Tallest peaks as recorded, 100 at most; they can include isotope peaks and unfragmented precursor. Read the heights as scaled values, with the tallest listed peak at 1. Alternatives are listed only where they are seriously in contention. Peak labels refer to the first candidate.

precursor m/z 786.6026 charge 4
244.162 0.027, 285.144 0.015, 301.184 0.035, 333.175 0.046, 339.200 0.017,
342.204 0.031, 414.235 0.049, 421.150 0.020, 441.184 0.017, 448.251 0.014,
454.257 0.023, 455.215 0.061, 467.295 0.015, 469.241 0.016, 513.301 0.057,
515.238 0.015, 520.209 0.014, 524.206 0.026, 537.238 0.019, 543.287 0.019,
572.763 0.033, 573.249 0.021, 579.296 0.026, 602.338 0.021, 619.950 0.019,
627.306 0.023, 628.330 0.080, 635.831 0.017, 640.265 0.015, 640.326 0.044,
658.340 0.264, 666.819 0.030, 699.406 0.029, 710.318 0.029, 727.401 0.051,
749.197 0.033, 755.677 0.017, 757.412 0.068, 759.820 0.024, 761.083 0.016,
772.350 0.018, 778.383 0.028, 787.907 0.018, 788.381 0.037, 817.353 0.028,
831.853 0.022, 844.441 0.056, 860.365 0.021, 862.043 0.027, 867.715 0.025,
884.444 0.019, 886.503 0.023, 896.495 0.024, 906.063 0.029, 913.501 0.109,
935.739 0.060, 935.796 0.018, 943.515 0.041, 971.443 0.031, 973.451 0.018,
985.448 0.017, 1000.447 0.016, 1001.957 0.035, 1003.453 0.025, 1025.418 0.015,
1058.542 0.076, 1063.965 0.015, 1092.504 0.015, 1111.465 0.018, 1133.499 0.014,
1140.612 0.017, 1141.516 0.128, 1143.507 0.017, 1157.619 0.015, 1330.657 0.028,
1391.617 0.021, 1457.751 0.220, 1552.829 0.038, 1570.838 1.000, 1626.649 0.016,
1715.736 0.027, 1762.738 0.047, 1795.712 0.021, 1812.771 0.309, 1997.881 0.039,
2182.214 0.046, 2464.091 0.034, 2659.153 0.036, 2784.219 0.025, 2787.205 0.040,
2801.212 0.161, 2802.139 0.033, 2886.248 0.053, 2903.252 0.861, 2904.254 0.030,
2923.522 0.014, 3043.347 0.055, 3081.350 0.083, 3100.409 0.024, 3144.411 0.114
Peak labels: 2903.252 (y26); 1812.771 (y15); 1141.516 (y10); 2886.248 (y26-NH3); 1997.881 (y17); 1001.957 (b18^2+); 301.184 (y3); 2464.091 (y21); 342.204 (b3); 2904.254 (y26 iso1); 1715.736 (y14); 244.162 (y2); 579.296 (y5); 867.715 (y22^3+); 2784.219 (y25-H2O); 1795.712 (y15-NH3); 884.444 (y8); 543.287 (b6); 1063.965 (y18^2+); 448.251 (y4)
Peptide call: [+26.0157]-TLTSGGHAEHEGKPYC[+57.0215]NHPC[+57.0215]YAAMFGPK
Match confidence: medium, 80%
Measured neutral mass: 3142.381 Da

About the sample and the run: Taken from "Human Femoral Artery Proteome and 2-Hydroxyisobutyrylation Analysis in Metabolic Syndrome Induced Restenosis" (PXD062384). Source organism: Homo sapiens. Peptides were generated by digestion with trypsin. MS instrument: timsTOF Pro. Charge deconvolution was applied to those fragments whose charge was readable.